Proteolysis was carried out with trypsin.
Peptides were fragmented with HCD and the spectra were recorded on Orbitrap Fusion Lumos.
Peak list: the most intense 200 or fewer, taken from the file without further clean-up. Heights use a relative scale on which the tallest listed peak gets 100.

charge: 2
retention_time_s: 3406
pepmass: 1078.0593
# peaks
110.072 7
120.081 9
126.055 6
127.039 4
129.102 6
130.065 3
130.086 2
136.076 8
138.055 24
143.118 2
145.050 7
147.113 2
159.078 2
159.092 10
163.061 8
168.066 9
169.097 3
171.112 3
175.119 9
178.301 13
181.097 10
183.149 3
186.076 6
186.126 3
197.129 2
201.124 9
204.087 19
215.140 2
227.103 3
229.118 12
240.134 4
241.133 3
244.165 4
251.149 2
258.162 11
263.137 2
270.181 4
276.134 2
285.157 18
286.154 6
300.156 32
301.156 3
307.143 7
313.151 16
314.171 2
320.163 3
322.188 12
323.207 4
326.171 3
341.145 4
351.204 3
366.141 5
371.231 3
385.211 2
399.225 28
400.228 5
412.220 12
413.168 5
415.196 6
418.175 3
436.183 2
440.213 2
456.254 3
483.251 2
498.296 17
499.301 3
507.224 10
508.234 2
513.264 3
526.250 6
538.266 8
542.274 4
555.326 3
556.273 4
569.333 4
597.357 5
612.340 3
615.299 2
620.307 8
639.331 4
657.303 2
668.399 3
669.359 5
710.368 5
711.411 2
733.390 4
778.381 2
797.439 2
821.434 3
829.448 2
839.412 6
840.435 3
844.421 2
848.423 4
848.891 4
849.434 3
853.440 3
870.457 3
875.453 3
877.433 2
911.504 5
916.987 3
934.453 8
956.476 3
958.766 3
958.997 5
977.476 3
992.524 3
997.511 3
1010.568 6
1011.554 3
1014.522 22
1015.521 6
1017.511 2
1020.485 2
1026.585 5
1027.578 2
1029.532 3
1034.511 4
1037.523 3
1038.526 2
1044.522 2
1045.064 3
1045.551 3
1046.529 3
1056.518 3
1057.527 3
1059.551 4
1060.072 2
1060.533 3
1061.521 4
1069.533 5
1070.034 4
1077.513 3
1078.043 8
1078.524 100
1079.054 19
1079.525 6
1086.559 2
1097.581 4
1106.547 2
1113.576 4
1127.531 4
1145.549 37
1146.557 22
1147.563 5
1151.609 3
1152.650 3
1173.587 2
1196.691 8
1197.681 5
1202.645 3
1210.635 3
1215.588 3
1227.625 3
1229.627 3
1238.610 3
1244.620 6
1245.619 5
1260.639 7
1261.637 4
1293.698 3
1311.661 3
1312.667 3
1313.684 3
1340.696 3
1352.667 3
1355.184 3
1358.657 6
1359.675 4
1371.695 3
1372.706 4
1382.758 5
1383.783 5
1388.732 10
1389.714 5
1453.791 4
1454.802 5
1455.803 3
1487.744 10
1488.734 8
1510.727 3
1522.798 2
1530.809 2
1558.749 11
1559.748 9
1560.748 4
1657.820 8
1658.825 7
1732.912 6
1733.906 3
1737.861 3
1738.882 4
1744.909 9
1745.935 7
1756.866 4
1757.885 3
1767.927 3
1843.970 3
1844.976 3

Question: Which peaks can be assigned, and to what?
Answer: y1 at 147.113; y2 at 307.143; y3 at 436.183; y4 at 507.224; y5 at 620.307; y6 at 733.390; y7 at 848.423; y8 at 977.476; y10 at 1145.549; y11 at 1244.620; y12 at 1358.657; y14 at 1558.749; y15 at 1657.820; y16 at 1756.866; b2 at 229.118; b3 at 300.156; b4 at 399.225; b5 at 498.296; b6 at 597.357; b7 at 668.399; b8 at 797.439; b10 at 1010.568; y1-H2O at 129.102; y1-NH3 at 130.086; y3-H2O at 418.175; y10-H2O at 1127.531; y16-H2O at 1738.882; b10-H2O at 992.524; a2 at 201.124; a4 at 371.231; precursor-NH3++ at 1069.533; int(AVV) at 270.181; int(LAE) at 314.171; int(PAED) at 413.168; int(ENVP) at 440.213; int(PAEDI) at 526.250; int(PAEDIL) at 639.331; b3 isotope at 301.156; b4 isotope at 400.228; b5 isotope at 499.301; precursor-NH3++ isotope at 1070.034; y10 isotope at 1146.557; y10 2nd isotope at 1147.563; y11 isotope at 1245.619; y14 isotope at 1559.748; y14 2nd isotope at 1560.748; y15 isotope at 1658.825

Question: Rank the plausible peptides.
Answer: DIAVVVAENVPAEDILAEC(cam)K (probable)